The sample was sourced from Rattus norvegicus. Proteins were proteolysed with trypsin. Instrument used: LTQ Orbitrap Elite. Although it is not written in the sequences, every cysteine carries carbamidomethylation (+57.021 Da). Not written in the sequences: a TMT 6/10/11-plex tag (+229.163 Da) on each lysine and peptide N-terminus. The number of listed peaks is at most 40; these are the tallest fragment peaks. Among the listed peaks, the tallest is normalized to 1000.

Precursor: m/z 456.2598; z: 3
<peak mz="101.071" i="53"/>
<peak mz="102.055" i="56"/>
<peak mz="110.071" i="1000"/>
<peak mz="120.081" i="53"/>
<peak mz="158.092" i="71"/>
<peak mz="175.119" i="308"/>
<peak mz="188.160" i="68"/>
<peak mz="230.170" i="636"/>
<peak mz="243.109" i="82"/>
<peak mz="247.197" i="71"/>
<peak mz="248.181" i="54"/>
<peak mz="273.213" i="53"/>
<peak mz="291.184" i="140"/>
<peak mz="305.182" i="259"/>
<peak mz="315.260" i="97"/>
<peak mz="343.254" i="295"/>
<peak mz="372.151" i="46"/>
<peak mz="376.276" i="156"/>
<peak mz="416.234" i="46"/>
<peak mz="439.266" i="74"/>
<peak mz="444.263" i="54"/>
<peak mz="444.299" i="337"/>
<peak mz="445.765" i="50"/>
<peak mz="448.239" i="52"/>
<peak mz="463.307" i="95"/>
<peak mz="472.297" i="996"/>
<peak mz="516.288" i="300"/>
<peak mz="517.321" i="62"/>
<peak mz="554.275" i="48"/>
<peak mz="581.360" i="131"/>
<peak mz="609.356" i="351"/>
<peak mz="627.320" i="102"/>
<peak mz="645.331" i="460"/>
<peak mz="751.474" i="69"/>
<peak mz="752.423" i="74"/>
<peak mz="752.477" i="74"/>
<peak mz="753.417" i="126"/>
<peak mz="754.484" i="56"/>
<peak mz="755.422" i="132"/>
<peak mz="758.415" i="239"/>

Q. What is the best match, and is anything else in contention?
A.
* LEHLENQVR (0.99)

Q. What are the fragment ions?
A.
110.071: H immonium
472.297: b2
230.170: tag ion
645.331: y5
609.356: b3
444.299: a2
175.119: y1
516.288: y4
343.254: b1
305.182: b3 2+
758.415: y6
581.360: a3
627.320: y5-H2O
315.260: a1
243.109: internal-NQ
158.092: y1-NH3
102.055: E immonium
101.071: Q immonium
448.239: y7 2+
372.151: internal-ENQ

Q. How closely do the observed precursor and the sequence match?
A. The m/z calculates to 456.2595, so the error is +0.6 ppm.

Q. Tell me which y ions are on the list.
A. y1, y4, y5, y6 and y7.

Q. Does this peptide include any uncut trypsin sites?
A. No, none.

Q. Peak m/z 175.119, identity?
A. The ion at m/z 175.119 is y1, corresponding to the last residue (R), charge 1+.